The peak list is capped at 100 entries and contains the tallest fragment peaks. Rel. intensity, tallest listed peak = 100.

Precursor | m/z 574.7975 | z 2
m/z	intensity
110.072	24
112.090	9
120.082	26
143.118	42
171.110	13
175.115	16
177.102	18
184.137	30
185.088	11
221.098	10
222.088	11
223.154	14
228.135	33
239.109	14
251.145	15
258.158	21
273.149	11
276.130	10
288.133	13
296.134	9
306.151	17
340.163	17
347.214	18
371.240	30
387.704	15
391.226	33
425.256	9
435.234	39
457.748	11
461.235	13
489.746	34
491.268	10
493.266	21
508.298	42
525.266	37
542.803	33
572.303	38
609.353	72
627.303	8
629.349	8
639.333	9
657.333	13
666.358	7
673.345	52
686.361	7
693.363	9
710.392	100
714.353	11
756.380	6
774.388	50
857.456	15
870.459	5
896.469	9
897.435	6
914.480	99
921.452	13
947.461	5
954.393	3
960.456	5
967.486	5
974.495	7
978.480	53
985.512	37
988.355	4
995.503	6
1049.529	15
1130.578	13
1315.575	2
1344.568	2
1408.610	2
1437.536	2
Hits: {"VAGFTTHLM[+15.9949]R": "99%"}
PTMs: oxidation on M9; Molecular formula: C50H81N15O14S; Precursor error: -0.3 ppm; Bonds covered: 8 of 9; Precursor neutral mass: 1147.580 Da
Fragment annotation:
y3 +LM[+15.9949]R	435.234
y4 +H	572.303
y5 +T	673.345
y6 +T	774.388
y6++	387.704
y7 +F	921.452
y7++	461.235
y8 +G	978.480
y8++	489.746
y9 +A	1049.529
y9++	525.266
b2 +VA	171.110
b3 +G	228.135
b7	714.353
b9 +LM[+15.9949]	974.495
y2-CH4SO	258.158
y3-CH4SO	371.240
y4-CH4SO	508.298
y6-CH4SO	710.392
y6-H2O	756.380
y8-CH4SO	914.480
y8-H2O	960.456
y8-CH4SO++	457.748
y9-CH4SO++	493.266
a2	143.118
a7	686.361
prec-CH4SO++	542.803
internal TTH	340.163
immonium H	110.072
immonium F	120.082

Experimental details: The sample: organism: Hordeum vulgare; strain: Golden Promise; material: embryo; extract: phosphopeptide enrichment (HAMMOC, titania). The proteins were cleaved with trypsin. Run on TripleTOF 5600.